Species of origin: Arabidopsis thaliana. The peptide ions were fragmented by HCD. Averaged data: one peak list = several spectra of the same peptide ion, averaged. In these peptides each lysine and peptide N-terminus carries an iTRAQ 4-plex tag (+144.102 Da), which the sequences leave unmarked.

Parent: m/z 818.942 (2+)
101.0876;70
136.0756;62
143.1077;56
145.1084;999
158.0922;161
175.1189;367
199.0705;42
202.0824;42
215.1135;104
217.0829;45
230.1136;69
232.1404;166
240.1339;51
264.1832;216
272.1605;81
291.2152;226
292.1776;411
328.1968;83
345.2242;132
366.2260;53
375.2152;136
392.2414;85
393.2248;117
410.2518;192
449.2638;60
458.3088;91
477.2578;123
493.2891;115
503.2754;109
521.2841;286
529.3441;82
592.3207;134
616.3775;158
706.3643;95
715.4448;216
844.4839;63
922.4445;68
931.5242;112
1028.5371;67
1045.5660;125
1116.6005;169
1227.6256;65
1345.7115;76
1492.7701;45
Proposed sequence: FTQANSEVSALLGR (confidence 0.99)
PTMs: only the fixed ones; Molecular formula: C68[13C]3H117N20[15N]O23; Residues whose order the peaks leave open: none
Assignments: 145.1084 tag ion, 292.1776 b1+, 175.1189 y1+, 521.2841 b3+, 715.4448 y7+, 264.1832 a1+, 1116.6005 y11+, 232.1404 y2+, 158.0922 y1-NH3+, 616.3775 y6+, 375.2152 b2-H2O+, 592.3207 b4+, 345.2242 y3+, 1045.5660 y10+, 393.2248 b2+, 493.2891 a3+, 931.5242 y9+, 503.2754 b3-H2O+, 215.1135 y2-NH3+, 706.3643 b5+, 458.3088 y4+, 328.1968 y3-NH3+, 529.3441 y5+, 272.1605 SAL internal, 1345.7115 y13+, 230.1136 TQ internal, 922.4445 b7+, 1028.5371 y10-NH3+, 1227.6256 y12-NH3+, 844.4839 y8+, 217.0829 SE internal, 199.0705 SE-H2O internal, 202.0824 NS internal